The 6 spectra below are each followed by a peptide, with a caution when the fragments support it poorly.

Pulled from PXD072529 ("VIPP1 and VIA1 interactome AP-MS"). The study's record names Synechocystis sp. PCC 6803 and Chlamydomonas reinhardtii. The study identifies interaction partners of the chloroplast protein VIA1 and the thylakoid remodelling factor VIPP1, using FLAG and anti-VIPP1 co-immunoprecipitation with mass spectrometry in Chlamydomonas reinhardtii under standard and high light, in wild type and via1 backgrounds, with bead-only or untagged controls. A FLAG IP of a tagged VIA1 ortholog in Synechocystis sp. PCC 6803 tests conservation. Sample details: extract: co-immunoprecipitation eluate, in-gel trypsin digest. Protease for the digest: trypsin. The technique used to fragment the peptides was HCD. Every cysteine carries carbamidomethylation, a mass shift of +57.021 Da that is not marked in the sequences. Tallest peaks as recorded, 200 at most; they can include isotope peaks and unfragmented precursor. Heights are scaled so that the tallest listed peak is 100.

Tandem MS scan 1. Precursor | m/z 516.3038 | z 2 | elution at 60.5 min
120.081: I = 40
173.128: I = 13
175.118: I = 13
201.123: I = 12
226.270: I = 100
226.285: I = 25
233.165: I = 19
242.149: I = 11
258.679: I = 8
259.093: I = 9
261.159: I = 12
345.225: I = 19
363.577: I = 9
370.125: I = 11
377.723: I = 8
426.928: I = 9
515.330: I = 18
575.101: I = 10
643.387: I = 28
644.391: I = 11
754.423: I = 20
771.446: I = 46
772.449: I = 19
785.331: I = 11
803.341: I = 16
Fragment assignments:
175.12,y1+
345.23,y3+
643.39,y6+
771.45,y7+
261.16,b2+
754.42,y7-NH3+
233.17,a2+
242.15,int. LQ
120.08,immonium F
644.39,y6+ isotope
772.45,y7+ isotope
Suggested sequence: FLQQAVGLR
Match confidence: 0.85
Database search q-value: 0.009 | Taxon: Chlamydomonas reinhardtii | Precursor neutral mass: 1030.593 Da

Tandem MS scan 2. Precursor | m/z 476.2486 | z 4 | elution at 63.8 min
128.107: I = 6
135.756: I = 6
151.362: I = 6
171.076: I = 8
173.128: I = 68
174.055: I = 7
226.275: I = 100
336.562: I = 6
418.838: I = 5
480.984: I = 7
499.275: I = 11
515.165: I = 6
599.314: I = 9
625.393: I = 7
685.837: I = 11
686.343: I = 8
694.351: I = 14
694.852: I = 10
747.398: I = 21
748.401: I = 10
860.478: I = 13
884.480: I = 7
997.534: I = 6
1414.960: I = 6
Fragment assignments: no assignments
Suggested sequence: none found
Precursor neutral mass: 1900.965 Da

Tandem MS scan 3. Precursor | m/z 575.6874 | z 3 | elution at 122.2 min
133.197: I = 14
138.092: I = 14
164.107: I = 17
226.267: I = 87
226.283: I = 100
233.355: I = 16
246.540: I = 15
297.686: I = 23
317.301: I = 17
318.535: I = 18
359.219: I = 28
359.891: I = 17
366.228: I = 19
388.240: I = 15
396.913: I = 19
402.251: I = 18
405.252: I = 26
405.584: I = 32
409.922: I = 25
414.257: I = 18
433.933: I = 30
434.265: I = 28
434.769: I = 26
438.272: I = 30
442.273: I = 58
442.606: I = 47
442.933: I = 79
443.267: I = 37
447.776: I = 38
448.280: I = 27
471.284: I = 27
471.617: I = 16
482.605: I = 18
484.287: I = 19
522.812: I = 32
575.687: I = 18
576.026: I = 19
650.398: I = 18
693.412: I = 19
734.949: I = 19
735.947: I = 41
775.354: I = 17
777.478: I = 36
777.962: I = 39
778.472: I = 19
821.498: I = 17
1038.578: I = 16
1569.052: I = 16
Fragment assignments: no assignments
Suggested sequence: none found
Precursor neutral mass: 1724.040 Da

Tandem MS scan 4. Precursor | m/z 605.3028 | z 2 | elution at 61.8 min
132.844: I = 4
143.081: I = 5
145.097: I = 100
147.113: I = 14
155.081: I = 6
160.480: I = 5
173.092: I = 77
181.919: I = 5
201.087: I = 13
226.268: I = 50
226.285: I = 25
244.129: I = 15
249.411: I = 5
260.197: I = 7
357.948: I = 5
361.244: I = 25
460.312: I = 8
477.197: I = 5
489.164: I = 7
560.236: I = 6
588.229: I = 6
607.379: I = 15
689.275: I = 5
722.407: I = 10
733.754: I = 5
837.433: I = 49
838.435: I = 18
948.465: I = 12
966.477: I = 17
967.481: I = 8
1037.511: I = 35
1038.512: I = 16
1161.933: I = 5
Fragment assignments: no assignments
Suggested sequence: unassigned
Precursor neutral mass: 1208.591 Da

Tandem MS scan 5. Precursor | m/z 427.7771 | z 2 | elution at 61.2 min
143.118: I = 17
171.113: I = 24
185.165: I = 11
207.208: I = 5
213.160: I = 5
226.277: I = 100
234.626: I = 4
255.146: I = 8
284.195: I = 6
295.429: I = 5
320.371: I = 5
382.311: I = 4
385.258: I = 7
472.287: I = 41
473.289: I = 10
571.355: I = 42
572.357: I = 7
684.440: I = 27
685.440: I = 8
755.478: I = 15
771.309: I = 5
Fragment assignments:
571.36,y5+
684.44,y6+
171.11,b2+
284.20,b3+
143.12,a2+
572.36,y5+ isotope
685.44,y6+ isotope
Suggested sequence: GLLPVLSR
Match confidence: 0.50
Precursor neutral mass: 853.540 Da

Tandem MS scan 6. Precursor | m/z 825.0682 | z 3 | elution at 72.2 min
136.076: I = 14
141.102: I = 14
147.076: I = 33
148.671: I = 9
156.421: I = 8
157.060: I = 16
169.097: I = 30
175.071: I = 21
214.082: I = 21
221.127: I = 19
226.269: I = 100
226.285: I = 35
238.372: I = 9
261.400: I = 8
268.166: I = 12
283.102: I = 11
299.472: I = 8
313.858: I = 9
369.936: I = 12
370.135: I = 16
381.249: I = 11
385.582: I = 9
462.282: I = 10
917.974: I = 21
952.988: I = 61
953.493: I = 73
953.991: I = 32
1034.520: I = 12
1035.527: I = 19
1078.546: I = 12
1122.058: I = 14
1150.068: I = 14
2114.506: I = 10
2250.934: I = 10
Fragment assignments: no assignments
Suggested sequence: not identified
Precursor neutral mass: 2472.183 Da